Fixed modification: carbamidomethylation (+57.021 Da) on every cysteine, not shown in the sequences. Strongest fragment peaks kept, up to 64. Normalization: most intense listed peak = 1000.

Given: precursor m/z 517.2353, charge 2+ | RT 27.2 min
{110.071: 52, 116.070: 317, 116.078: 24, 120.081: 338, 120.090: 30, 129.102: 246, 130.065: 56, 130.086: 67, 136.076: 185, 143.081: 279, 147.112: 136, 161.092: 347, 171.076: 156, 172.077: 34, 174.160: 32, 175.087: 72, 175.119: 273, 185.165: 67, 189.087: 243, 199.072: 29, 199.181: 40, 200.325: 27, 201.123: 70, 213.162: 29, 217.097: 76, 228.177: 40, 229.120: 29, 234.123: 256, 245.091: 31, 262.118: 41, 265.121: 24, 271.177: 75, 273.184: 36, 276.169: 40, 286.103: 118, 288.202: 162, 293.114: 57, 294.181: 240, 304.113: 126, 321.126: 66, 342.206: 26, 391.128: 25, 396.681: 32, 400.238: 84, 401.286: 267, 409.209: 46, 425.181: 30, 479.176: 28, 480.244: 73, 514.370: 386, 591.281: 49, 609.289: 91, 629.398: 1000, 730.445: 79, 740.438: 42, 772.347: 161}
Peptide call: NFYEADFK
Assignment confidence: firm
Modified residues: none | Monoisotopic mass: 1032.4553 Da | Mass error: +0.8 ppm | Intensity explained: 29% | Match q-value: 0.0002 | Residues the ladder does not order: N1-F2
Fragment annotation:
m/z 120.081: immonium F
m/z 129.102: y(1)-H2O
m/z 130.086: y(1)-NH3
m/z 136.076: immonium Y
m/z 147.112: y(1)
m/z 234.123: a(2)
m/z 245.091: b(2)-NH3
m/z 262.118: b(2)
m/z 276.169: y(2)-H2O
m/z 294.181: y(2)
m/z 409.209: y(3)
m/z 425.181: b(3)
m/z 479.176: int(YEAD)
m/z 480.244: y(4)
m/z 591.281: y(5)-H2O
m/z 609.289: y(5)
m/z 772.347: y(6)

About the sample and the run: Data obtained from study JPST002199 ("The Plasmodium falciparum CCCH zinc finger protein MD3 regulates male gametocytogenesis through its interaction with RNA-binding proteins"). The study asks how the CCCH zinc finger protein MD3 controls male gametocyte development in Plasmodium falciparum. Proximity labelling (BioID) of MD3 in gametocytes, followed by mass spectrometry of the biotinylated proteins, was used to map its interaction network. Sample conditions: organism: Plasmodium falciparum. Protein cleavage by trypsin. These are HCD spectra.